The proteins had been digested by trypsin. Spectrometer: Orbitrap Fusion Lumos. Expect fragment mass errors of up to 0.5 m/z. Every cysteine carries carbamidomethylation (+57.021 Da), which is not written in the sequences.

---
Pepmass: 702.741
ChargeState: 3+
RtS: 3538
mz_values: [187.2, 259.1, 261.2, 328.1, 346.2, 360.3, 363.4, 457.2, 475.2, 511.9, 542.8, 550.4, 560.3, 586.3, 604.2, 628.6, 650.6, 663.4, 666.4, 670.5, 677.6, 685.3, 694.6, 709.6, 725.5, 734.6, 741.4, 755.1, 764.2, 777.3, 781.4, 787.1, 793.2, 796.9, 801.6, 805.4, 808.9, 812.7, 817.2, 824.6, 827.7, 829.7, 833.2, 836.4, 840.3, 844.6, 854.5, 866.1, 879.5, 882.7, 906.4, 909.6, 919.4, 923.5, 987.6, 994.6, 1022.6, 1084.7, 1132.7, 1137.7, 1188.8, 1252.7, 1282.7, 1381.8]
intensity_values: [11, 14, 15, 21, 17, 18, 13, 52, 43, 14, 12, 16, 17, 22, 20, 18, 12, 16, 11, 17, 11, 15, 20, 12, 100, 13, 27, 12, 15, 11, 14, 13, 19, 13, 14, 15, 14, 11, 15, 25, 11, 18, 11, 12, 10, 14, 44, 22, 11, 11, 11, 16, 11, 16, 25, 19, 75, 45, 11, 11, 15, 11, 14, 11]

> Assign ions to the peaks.
y6 (725.5); y6²⁺ (363.4); y7 (824.6); y8 (987.6); y9 (1084.7); y9²⁺ (542.8); y11 (1252.7); b7 (741.4); b8 (854.5); b10 (1022.6); b10²⁺ (511.9); b11²⁺ (560.3); b12 (1282.7); b13 (1381.8)

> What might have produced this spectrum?
- IGPSRTEIPAPYVPIQVIR	very strong

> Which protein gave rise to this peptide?
BAG family molecular chaperone regulator 3 (BAG3, A0A6J0T4C0), residues 327 to 345.

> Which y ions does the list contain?
y6, y7, y8, y9 and y11.